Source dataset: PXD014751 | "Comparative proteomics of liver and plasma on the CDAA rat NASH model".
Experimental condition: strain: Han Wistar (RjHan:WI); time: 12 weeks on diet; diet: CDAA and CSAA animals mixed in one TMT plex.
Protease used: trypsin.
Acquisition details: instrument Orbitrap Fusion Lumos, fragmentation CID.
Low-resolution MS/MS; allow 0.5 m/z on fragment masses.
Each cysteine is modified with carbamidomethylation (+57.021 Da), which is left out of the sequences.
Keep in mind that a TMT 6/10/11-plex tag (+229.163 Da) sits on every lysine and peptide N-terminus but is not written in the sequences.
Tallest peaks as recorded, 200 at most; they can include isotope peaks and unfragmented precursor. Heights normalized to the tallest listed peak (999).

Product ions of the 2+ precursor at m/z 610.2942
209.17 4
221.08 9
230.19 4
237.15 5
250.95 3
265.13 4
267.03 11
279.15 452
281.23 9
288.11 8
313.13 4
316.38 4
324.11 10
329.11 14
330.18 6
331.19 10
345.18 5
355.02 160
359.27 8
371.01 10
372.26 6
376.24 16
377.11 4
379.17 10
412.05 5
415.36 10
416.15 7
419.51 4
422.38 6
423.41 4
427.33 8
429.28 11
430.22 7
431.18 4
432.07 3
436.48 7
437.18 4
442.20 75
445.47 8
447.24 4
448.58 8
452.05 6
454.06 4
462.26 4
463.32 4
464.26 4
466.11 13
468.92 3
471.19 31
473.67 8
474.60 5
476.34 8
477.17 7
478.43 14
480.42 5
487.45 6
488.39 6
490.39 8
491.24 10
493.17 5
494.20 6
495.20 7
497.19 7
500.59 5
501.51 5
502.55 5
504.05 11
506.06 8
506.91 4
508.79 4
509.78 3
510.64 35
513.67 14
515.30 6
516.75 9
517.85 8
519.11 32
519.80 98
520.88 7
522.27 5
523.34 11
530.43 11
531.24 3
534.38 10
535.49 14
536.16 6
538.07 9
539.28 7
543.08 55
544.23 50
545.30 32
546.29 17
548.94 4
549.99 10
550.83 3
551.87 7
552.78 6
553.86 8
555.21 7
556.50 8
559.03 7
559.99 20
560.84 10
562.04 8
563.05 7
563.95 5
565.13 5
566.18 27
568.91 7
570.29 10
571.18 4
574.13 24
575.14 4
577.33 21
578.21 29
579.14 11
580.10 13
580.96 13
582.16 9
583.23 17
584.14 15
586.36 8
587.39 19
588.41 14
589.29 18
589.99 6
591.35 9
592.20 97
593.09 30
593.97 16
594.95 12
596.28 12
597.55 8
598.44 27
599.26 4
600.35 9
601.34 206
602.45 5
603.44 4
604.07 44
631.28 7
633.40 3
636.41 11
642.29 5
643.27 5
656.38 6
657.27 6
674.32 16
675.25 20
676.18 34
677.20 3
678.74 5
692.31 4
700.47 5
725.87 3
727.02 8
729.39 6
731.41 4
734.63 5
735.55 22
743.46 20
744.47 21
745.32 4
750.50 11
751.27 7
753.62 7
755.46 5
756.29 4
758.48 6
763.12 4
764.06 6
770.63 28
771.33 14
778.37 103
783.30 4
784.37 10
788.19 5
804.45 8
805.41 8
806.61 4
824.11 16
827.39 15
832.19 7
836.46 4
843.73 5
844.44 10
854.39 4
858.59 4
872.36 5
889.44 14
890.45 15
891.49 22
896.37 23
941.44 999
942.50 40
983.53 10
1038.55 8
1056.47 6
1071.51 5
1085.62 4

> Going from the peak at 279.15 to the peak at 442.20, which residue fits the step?
Measured gap 163.05 versus residue mass 163.06: a match to tyrosine (Y).

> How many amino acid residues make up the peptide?
Its length is 8 residues.

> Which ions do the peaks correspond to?
279.15	y2+
442.20	y3+
676.18	y5+
544.23	b3+
778.37	b5+
941.44	b6+
601.34	precursor-H2O++
677.20	y5+ iso1
942.50	b6+ iso1

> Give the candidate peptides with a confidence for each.
GQESFYPY, fairly confident

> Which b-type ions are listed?
b3, b5 and b6.

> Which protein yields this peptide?
5-hydroxyisourate hydrolase (RGD1309350_predicted, A6HXK1), residues 121 to 128 (other genes whose proteins hold it: 1).

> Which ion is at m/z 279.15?
The peak at m/z 279.15 is y2+: the last 2 residues (PY), charge 1+.